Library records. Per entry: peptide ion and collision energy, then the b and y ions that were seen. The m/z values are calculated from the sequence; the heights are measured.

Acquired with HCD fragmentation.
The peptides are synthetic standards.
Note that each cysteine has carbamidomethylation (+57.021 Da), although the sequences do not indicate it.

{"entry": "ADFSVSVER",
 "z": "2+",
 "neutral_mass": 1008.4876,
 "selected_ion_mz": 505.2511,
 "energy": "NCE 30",
 "ms2": [
  {"mz": 175.119, "intensity": 280, "ann": "y1"},
  {"mz": 187.071, "intensity": 220, "ann": "b2"},
  {"mz": 295.169, "intensity": 20, "ann": "y5++"},
  {"mz": 304.162, "intensity": 80, "ann": "y2"},
  {"mz": 334.140, "intensity": 90, "ann": "b3"},
  {"mz": 403.230, "intensity": 130, "ann": "y3"},
  {"mz": 412.219, "intensity": 70, "ann": "y7++"},
  {"mz": 421.172, "intensity": 70, "ann": "b4"},
  {"mz": 490.262, "intensity": 989, "ann": "y4"},
  {"mz": 520.240, "intensity": 10, "ann": "b5"},
  {"mz": 589.330, "intensity": 679, "ann": "y5"},
  {"mz": 676.362, "intensity": 999, "ann": "y6"},
  {"mz": 823.431, "intensity": 390, "ann": "y7"},
  {"mz": 938.458, "intensity": 80, "ann": "y8"}
]}

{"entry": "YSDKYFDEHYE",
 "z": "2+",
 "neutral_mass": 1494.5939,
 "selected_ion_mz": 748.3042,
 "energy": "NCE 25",
 "ms2": [
  {"mz": 148.060, "intensity": 130, "ann": "y1"},
  {"mz": 251.103, "intensity": 140, "ann": "b2"},
  {"mz": 311.124, "intensity": 490, "ann": "y2"},
  {"mz": 448.183, "intensity": 220, "ann": "y3"},
  {"mz": 494.225, "intensity": 210, "ann": "b4"},
  {"mz": 565.743, "intensity": 130, "ann": "y8++"},
  {"mz": 577.225, "intensity": 370, "ann": "y4"},
  {"mz": 593.246, "intensity": 999, "ann": "b9++"},
  {"mz": 623.257, "intensity": 390, "ann": "y9++"},
  {"mz": 657.288, "intensity": 350, "ann": "b5"},
  {"mz": 666.773, "intensity": 350, "ann": "y10++"},
  {"mz": 674.778, "intensity": 799, "ann": "b10++"},
  {"mz": 692.252, "intensity": 280, "ann": "y5"},
  {"mz": 839.321, "intensity": 420, "ann": "y6"},
  {"mz": 919.383, "intensity": 490, "ann": "b7"},
  {"mz": 1002.384, "intensity": 789, "ann": "y7"},
  {"mz": 1048.426, "intensity": 310, "ann": "b8"},
  {"mz": 1130.479, "intensity": 140, "ann": "y8"},
  {"mz": 1185.485, "intensity": 480, "ann": "b9"},
  {"mz": 1245.506, "intensity": 110, "ann": "y9"}
]}

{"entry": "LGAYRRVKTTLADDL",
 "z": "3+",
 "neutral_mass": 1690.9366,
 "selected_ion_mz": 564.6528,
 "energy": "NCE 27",
 "ms2": [
  {"mz": 132.102, "intensity": 220, "ann": "y1"},
  {"mz": 171.113, "intensity": 10, "ann": "b2"},
  {"mz": 247.129, "intensity": 160, "ann": "y2"},
  {"mz": 362.156, "intensity": 20, "ann": "y3"},
  {"mz": 573.841, "intensity": 20, "ann": "b10++"},
  {"mz": 630.383, "intensity": 110, "ann": "b11++"},
  {"mz": 665.901, "intensity": 240, "ann": "b12++"},
  {"mz": 723.415, "intensity": 500, "ann": "b13++"},
  {"mz": 780.928, "intensity": 999, "ann": "b14++"},
  {"mz": 789.934, "intensity": 40, "ann": "y14++"}
]}

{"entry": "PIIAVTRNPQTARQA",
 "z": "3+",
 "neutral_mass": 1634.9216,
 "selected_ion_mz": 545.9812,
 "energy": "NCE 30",
 "ms2": [
  {"mz": 211.144, "intensity": 210, "ann": "b2"},
  {"mz": 324.228, "intensity": 40, "ann": "b3"},
  {"mz": 386.209, "intensity": 10, "ann": "y7++"},
  {"mz": 395.265, "intensity": 30, "ann": "b4"},
  {"mz": 521.281, "intensity": 20, "ann": "y9++"},
  {"mz": 545.822, "intensity": 30, "ann": "b10++"},
  {"mz": 571.805, "intensity": 90, "ann": "y10++"},
  {"mz": 621.339, "intensity": 160, "ann": "y11++"},
  {"mz": 656.858, "intensity": 450, "ann": "y12++"},
  {"mz": 713.400, "intensity": 999, "ann": "y13++"},
  {"mz": 769.942, "intensity": 160, "ann": "y14++"},
  {"mz": 771.411, "intensity": 20, "ann": "y7"}
]}

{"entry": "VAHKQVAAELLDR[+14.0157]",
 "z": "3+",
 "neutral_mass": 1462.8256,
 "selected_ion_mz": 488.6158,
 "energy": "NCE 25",
 "ms2": [
  {"mz": 171.113, "intensity": 180, "ann": "b2"},
  {"mz": 189.135, "intensity": 190, "ann": "y1"},
  {"mz": 209.126, "intensity": 40, "ann": "y3++"},
  {"mz": 265.668, "intensity": 100, "ann": "y4++"},
  {"mz": 282.666, "intensity": 70, "ann": "b5++"},
  {"mz": 304.162, "intensity": 270, "ann": "y2"},
  {"mz": 308.172, "intensity": 120, "ann": "b3"},
  {"mz": 330.190, "intensity": 40, "ann": "y5++"},
  {"mz": 332.200, "intensity": 220, "ann": "b6++"},
  {"mz": 365.708, "intensity": 50, "ann": "y6++"},
  {"mz": 367.719, "intensity": 619, "ann": "b7++"},
  {"mz": 401.227, "intensity": 20, "ann": "y7++"},
  {"mz": 403.238, "intensity": 430, "ann": "b8++"},
  {"mz": 417.246, "intensity": 969, "ann": "y3"},
  {"mz": 436.267, "intensity": 40, "ann": "b4"},
  {"mz": 467.759, "intensity": 490, "ann": "b9++"},
  {"mz": 524.301, "intensity": 280, "ann": "b10++"},
  {"mz": 530.330, "intensity": 909, "ann": "y4"},
  {"mz": 564.325, "intensity": 180, "ann": "b5"},
  {"mz": 578.838, "intensity": 210, "ann": "y10++"},
  {"mz": 580.843, "intensity": 50, "ann": "b11++"},
  {"mz": 638.356, "intensity": 60, "ann": "b12++"},
  {"mz": 647.367, "intensity": 500, "ann": "y11++"},
  {"mz": 659.372, "intensity": 749, "ann": "y5"},
  {"mz": 663.394, "intensity": 140, "ann": "b6"},
  {"mz": 682.886, "intensity": 190, "ann": "y12++"},
  {"mz": 730.409, "intensity": 999, "ann": "y6"},
  {"mz": 734.431, "intensity": 200, "ann": "b7"},
  {"mz": 801.446, "intensity": 300, "ann": "y7"},
  {"mz": 805.468, "intensity": 120, "ann": "b8"},
  {"mz": 900.515, "intensity": 60, "ann": "y8"},
  {"mz": 934.510, "intensity": 160, "ann": "b9"},
  {"mz": 1028.573, "intensity": 70, "ann": "y9"},
  {"mz": 1047.595, "intensity": 20, "ann": "b10"}
]}

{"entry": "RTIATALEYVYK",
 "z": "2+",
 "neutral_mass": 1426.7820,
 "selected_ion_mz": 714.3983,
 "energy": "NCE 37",
 "ms2": [
  {"mz": 147.113, "intensity": 280, "ann": "y1"},
  {"mz": 307.685, "intensity": 30, "ann": "b6++"},
  {"mz": 310.176, "intensity": 410, "ann": "y2"},
  {"mz": 364.227, "intensity": 40, "ann": "b7++"},
  {"mz": 371.240, "intensity": 10, "ann": "b3"},
  {"mz": 409.245, "intensity": 50, "ann": "y3"},
  {"mz": 428.748, "intensity": 30, "ann": "b8++"},
  {"mz": 442.277, "intensity": 20, "ann": "b4"},
  {"mz": 543.325, "intensity": 30, "ann": "b5"},
  {"mz": 572.308, "intensity": 30, "ann": "y4"},
  {"mz": 614.362, "intensity": 280, "ann": "b6"},
  {"mz": 727.446, "intensity": 230, "ann": "b7"},
  {"mz": 856.489, "intensity": 999, "ann": "b8"},
  {"mz": 1019.552, "intensity": 440, "ann": "b9"},
  {"mz": 1118.620, "intensity": 170, "ann": "b10"},
  {"mz": 1281.684, "intensity": 40, "ann": "b11"}
]}

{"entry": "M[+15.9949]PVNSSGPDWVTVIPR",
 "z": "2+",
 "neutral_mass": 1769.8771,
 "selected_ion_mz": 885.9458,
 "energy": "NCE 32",
 "ms2": [
  {"mz": 175.119, "intensity": 260, "ann": "y1"},
  {"mz": 245.095, "intensity": 420, "ann": "b2"},
  {"mz": 272.172, "intensity": 859, "ann": "y2"},
  {"mz": 344.164, "intensity": 579, "ann": "b3"},
  {"mz": 385.256, "intensity": 599, "ann": "y3"},
  {"mz": 458.207, "intensity": 110, "ann": "b4"},
  {"mz": 484.324, "intensity": 150, "ann": "y4"},
  {"mz": 541.803, "intensity": 50, "ann": "y9++"},
  {"mz": 585.372, "intensity": 599, "ann": "y5"},
  {"mz": 684.440, "intensity": 290, "ann": "y6"},
  {"mz": 870.520, "intensity": 609, "ann": "y7"},
  {"mz": 901.372, "intensity": 40, "ann": "b9"},
  {"mz": 985.547, "intensity": 80, "ann": "y8"},
  {"mz": 1082.599, "intensity": 430, "ann": "y9"},
  {"mz": 1139.621, "intensity": 749, "ann": "y10"},
  {"mz": 1226.653, "intensity": 539, "ann": "y11"},
  {"mz": 1313.685, "intensity": 559, "ann": "y12"},
  {"mz": 1427.728, "intensity": 999, "ann": "y13"},
  {"mz": 1526.796, "intensity": 130, "ann": "y14"}
]}

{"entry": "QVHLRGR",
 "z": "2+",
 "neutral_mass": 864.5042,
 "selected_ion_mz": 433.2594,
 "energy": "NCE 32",
 "ms2": [
  {"mz": 175.119, "intensity": 615, "ann": "y1"},
  {"mz": 232.140, "intensity": 461, "ann": "y2"},
  {"mz": 319.696, "intensity": 999, "ann": "y5++"},
  {"mz": 365.193, "intensity": 230, "ann": "b3"},
  {"mz": 369.230, "intensity": 384, "ann": "y6++"},
  {"mz": 501.326, "intensity": 230, "ann": "y4"},
  {"mz": 638.385, "intensity": 384, "ann": "y5"},
  {"mz": 691.400, "intensity": 307, "ann": "b6"}
]}

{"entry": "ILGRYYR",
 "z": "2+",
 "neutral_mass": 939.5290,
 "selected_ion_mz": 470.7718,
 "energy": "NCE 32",
 "ms2": [
  {"mz": 175.119, "intensity": 999, "ann": "y1"},
  {"mz": 227.175, "intensity": 378, "ann": "b2"},
  {"mz": 284.197, "intensity": 27, "ann": "b3"},
  {"mz": 329.177, "intensity": 81, "ann": "y4++"},
  {"mz": 338.182, "intensity": 108, "ann": "y2"},
  {"mz": 357.688, "intensity": 270, "ann": "y5++"},
  {"mz": 414.230, "intensity": 621, "ann": "y6++"},
  {"mz": 440.298, "intensity": 216, "ann": "b4"},
  {"mz": 501.246, "intensity": 405, "ann": "y3"},
  {"mz": 603.361, "intensity": 162, "ann": "b5"},
  {"mz": 714.368, "intensity": 270, "ann": "y5"},
  {"mz": 766.425, "intensity": 405, "ann": "b6"},
  {"mz": 827.452, "intensity": 135, "ann": "y6"}
]}

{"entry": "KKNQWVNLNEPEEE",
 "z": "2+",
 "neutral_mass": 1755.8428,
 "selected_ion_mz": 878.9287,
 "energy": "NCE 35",
 "ms2": [
  {"mz": 148.060, "intensity": 200, "ann": "y1"},
  {"mz": 257.197, "intensity": 80, "ann": "b2"},
  {"mz": 277.103, "intensity": 170, "ann": "y2"},
  {"mz": 371.240, "intensity": 40, "ann": "b3"},
  {"mz": 406.146, "intensity": 70, "ann": "y3"},
  {"mz": 449.748, "intensity": 20, "ann": "b7++"},
  {"mz": 499.299, "intensity": 70, "ann": "b4"},
  {"mz": 503.198, "intensity": 999, "ann": "y4"},
  {"mz": 506.290, "intensity": 20, "ann": "b8++"},
  {"mz": 563.312, "intensity": 30, "ann": "b9++"},
  {"mz": 627.833, "intensity": 70, "ann": "b10++"},
  {"mz": 632.241, "intensity": 40, "ann": "y5"},
  {"mz": 676.359, "intensity": 20, "ann": "b11++"},
  {"mz": 685.378, "intensity": 110, "ann": "b5"},
  {"mz": 784.446, "intensity": 220, "ann": "b6"},
  {"mz": 898.489, "intensity": 110, "ann": "b7"},
  {"mz": 1011.573, "intensity": 110, "ann": "b8"},
  {"mz": 1125.616, "intensity": 80, "ann": "b9"},
  {"mz": 1254.659, "intensity": 180, "ann": "b10"}
]}

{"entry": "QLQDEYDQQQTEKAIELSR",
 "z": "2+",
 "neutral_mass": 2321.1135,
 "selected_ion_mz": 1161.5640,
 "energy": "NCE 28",
 "ms2": [
  {"mz": 175.119, "intensity": 202, "ann": "y1"},
  {"mz": 242.150, "intensity": 157, "ann": "b2"},
  {"mz": 262.151, "intensity": 427, "ann": "y2"},
  {"mz": 370.208, "intensity": 180, "ann": "b3"},
  {"mz": 375.235, "intensity": 606, "ann": "y3"},
  {"mz": 485.235, "intensity": 157, "ann": "b4"},
  {"mz": 504.278, "intensity": 999, "ann": "y4"},
  {"mz": 614.278, "intensity": 236, "ann": "b5"},
  {"mz": 617.362, "intensity": 629, "ann": "y5"},
  {"mz": 688.399, "intensity": 999, "ann": "y6"},
  {"mz": 715.884, "intensity": 359, "ann": "y12++"},
  {"mz": 773.397, "intensity": 34, "ann": "y13++"},
  {"mz": 777.341, "intensity": 112, "ann": "b6"},
  {"mz": 816.494, "intensity": 651, "ann": "y7"},
  {"mz": 854.929, "intensity": 236, "ann": "y14++"},
  {"mz": 892.368, "intensity": 483, "ann": "b7"},
  {"mz": 919.450, "intensity": 965, "ann": "y15++"},
  {"mz": 945.536, "intensity": 415, "ann": "y8"},
  {"mz": 976.963, "intensity": 359, "ann": "y16++"},
  {"mz": 1040.993, "intensity": 561, "ann": "y17++"},
  {"mz": 1046.584, "intensity": 550, "ann": "y9"},
  {"mz": 1097.535, "intensity": 258, "ann": "y18++"},
  {"mz": 1148.485, "intensity": 168, "ann": "b9"},
  {"mz": 1174.643, "intensity": 460, "ann": "y10"},
  {"mz": 1276.544, "intensity": 135, "ann": "b10"},
  {"mz": 1302.701, "intensity": 427, "ann": "y11"},
  {"mz": 1430.760, "intensity": 741, "ann": "y12"},
  {"mz": 1545.787, "intensity": 292, "ann": "y13"},
  {"mz": 1708.850, "intensity": 135, "ann": "y14"},
  {"mz": 1818.850, "intensity": 67, "ann": "b15"}
]}

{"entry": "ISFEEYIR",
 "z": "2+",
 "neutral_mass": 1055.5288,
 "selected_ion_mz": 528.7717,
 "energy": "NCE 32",
 "ms2": [
  {"mz": 175.119, "intensity": 90, "ann": "y1"},
  {"mz": 201.123, "intensity": 240, "ann": "b2"},
  {"mz": 288.203, "intensity": 30, "ann": "y2"},
  {"mz": 428.714, "intensity": 30, "ann": "y6++"},
  {"mz": 451.266, "intensity": 150, "ann": "y3"},
  {"mz": 580.309, "intensity": 350, "ann": "y4"},
  {"mz": 709.352, "intensity": 450, "ann": "y5"},
  {"mz": 856.420, "intensity": 719, "ann": "y6"},
  {"mz": 943.452, "intensity": 999, "ann": "y7"}
]}